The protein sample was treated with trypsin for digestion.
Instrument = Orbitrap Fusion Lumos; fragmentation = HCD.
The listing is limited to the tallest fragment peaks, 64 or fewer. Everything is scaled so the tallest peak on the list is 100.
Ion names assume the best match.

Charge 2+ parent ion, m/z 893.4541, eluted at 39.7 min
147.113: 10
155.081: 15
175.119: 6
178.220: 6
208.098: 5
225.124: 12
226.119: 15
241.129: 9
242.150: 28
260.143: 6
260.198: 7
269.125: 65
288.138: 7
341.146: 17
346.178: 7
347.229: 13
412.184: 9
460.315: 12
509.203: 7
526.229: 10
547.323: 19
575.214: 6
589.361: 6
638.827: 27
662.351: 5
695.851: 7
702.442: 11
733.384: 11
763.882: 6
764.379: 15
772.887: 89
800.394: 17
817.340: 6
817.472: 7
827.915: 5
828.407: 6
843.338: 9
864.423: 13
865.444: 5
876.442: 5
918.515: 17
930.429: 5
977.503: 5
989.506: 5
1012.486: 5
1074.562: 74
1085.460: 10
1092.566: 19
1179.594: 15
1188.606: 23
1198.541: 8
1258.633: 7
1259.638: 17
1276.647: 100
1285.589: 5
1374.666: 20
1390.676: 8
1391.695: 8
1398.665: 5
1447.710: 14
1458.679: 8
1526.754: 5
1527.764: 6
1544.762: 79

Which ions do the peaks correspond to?
1276.647 = y11, 772.887 = y14²⁺, 1544.762 = y14, 1074.562 = y9-H2O, 269.125 = int. PGN, 242.150 = b2, 638.827 = y11²⁺, 1092.566 = y9, 918.515 = y8, 1179.594 = y10, 764.379 = y14-NH3²⁺, 155.081 = int. PG, 226.119 = int. QP, 1447.710 = y13, 347.229 = y3, 225.124 = b2-NH3, 460.315 = y4, 702.442 = y6, 147.113 = y1, 817.472 = y7, 695.851 = y12²⁺, 1258.633 = y11-H2O, 260.198 = y2, 763.882 = y14-H2O²⁺, 1527.764 = y14-H2O iso1, 589.361 = y5, 828.407 = y15-NH3²⁺, 575.214 = int. PSC(+71.04)TD, 827.915 = y15-H2O²⁺, 1526.754 = y14-H2O

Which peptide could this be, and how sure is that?
IQPGNPSC(+71.04)TDLELSLK
Estimated probability: 0.90
Not ruled out: none

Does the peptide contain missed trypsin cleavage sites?
No missed sites.